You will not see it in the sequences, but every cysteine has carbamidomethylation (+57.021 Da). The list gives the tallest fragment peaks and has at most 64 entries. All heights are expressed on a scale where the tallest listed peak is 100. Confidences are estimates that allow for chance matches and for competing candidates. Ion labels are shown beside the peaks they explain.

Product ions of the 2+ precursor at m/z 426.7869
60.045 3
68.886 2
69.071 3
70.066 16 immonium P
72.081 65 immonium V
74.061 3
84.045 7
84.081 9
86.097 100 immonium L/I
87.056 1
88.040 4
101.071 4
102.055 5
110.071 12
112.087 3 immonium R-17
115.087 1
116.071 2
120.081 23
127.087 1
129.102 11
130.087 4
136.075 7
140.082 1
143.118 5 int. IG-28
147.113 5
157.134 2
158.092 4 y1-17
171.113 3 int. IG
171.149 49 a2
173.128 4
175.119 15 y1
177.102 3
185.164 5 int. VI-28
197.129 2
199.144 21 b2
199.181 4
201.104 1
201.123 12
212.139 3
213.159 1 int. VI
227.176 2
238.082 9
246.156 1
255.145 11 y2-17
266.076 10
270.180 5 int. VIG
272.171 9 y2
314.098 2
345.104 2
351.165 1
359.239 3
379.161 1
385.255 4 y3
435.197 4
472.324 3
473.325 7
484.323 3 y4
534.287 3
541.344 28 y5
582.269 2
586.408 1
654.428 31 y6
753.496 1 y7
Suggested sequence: VVIGVIPR
Probability: 99%
Mods: none
Chemical formula: C40H73N11O9
Monoisotopic mass: 851.5593 Da
Mass error: -0.0 ppm
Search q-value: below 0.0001
Protein: Uncharacterized protein (PHATRDRAFT_48985, B7G940)
Residues: 1607-1614
Organism: Phaeodactylum tricornutum
Stretches of unproven order: none

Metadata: Material from Phaeodactylum tricornutum was analysed. Sample conditions: material: cells. Enzymatic digestion was performed using trypsin. Instrument: Q Exactive Plus.